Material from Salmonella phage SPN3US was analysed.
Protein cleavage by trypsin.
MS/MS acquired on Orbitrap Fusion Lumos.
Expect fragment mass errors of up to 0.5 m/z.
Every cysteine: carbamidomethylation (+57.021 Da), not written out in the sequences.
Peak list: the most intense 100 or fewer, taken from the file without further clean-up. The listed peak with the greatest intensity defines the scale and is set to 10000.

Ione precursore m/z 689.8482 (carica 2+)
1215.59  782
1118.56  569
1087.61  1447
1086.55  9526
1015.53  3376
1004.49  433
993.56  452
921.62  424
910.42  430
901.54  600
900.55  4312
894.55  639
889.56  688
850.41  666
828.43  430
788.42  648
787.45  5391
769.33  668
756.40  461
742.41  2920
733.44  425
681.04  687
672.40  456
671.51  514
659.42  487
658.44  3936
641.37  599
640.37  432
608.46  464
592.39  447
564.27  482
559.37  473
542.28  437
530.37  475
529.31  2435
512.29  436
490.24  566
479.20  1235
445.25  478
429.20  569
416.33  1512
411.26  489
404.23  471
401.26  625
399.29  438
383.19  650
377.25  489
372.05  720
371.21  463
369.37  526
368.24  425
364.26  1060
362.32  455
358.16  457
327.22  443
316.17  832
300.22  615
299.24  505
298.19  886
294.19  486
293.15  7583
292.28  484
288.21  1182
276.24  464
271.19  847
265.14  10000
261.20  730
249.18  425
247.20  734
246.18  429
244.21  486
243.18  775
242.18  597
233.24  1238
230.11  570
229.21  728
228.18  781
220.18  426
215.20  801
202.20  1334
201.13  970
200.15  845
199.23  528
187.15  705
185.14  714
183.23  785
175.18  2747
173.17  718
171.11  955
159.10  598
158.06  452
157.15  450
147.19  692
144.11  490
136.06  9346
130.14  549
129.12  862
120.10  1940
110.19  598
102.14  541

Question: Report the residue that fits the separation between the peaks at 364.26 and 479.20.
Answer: They sit 114.94 apart, and that matches aspartate (D) (residue mass 115.03).

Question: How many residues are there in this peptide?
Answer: It contains 11 residues.

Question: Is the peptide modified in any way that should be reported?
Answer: Nope.

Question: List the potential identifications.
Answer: YEADLEELQIR
Estimated probability: 0.99

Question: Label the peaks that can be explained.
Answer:
  265.14 a2
  1086.55 y9
  293.15 b2
  787.45 y6
  900.55 y7
  658.44 y5
  1015.53 y8
  175.18 y1
  529.31 y4
  416.33 y3
  1087.61 y9 M+1
  479.20 b4
  288.21 y2
  364.26 b3
  271.19 y2-17
  1215.59 y10
  850.41 b7
  788.42 y6 M+1
  901.54 y7 M+1
  641.37 y5-17
  659.42 y5 M+1
  564.27 a5
  530.37 y4 M+1
  157.15 y1-18
  592.39 b5
  399.29 y3-17
  640.37 y5-18

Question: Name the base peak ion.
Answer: Peak m/z 265.14 -> a2: the first 2 residues (YE), charge 1+, minus CO.